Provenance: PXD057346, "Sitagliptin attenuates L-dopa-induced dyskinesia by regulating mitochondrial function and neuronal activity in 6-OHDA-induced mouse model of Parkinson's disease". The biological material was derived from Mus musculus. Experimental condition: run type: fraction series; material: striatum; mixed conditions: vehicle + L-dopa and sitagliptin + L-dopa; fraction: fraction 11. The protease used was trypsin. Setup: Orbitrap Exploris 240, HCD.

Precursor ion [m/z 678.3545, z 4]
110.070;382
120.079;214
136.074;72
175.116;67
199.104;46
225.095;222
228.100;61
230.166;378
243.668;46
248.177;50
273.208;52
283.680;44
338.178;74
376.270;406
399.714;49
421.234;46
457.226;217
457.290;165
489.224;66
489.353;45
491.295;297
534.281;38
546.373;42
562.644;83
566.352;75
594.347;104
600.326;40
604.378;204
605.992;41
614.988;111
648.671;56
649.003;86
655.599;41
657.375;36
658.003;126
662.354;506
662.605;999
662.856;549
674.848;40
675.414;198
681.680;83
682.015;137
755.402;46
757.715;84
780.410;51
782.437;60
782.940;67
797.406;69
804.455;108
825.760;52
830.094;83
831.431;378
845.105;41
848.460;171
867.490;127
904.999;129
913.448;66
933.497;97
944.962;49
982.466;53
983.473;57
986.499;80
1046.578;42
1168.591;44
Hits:
- [TMT6plex]-AM[Oxidation]REEN[Deamidated]GLK[TMT6plex]C[Carbamidomethyl]IEEAIDK[TMT6plex] (prob. 95%)
Monoisotopic mass: 2709.4286 Da
Precursor error: -14.6 ppm
Neutral mass: 2709.389 Da
Peak assignments:
110.070;382 <unknown>
120.079;214 <unknown>
136.074;72 <unknown>
175.116;67 <unknown>
199.104;46 <unknown>
225.095;222 <unknown>
228.100;61 <unknown>
230.166;378 <cleaved tag>
243.668;46 <unknown>
248.177;50 <unknown>
273.208;52 <a1>
283.680;44 <unknown>
338.178;74 <unknown>
376.270;406 <y1>
399.714;49 <unknown>
421.234;46 <unknown>
457.226;217 <unknown>
457.290;165 <unknown>
489.224;66 <b6++>
489.353;45 <unknown>
491.295;297 <y2>
534.281;38 <unknown>
546.373;42 <unknown>
562.644;83 <unknown>
566.352;75 <unknown>
594.347;104 <unknown>
600.326;40 <unknown>
604.378;204 <y3>
605.992;41 <unknown>
614.988;111 <unknown>
648.671;56 <unknown>
649.003;86 <unknown>
655.599;41 <unknown>
657.375;36 <unknown>
658.003;126 <unknown>
662.354;506 <parent-CH4SO++++>
662.605;999 <parent-CH4SO++++ M+1>
662.856;549 <parent-CH4SO++++ M+2>
674.848;40 <unknown>
675.414;198 <y4>
681.680;83 <unknown>
682.015;137 <unknown>
755.402;46 <unknown>
757.715;84 <unknown>
780.410;51 <unknown>
782.437;60 <y9++>
782.940;67 <y9++ M+1>
797.406;69 <unknown>
804.455;108 <y5>
825.760;52 <unknown>
830.094;83 <unknown>
831.431;378 <unknown>
845.105;41 <unknown>
848.460;171 <unknown>
867.490;127 <y11++>
904.999;129 <unknown>
913.448;66 <b6-CH4SO>
933.497;97 <y6>
944.962;49 <unknown>
982.466;53 <unknown>
983.473;57 <unknown>
986.499;80 <unknown>
1046.578;42 <y7>
1168.591;44 <unknown>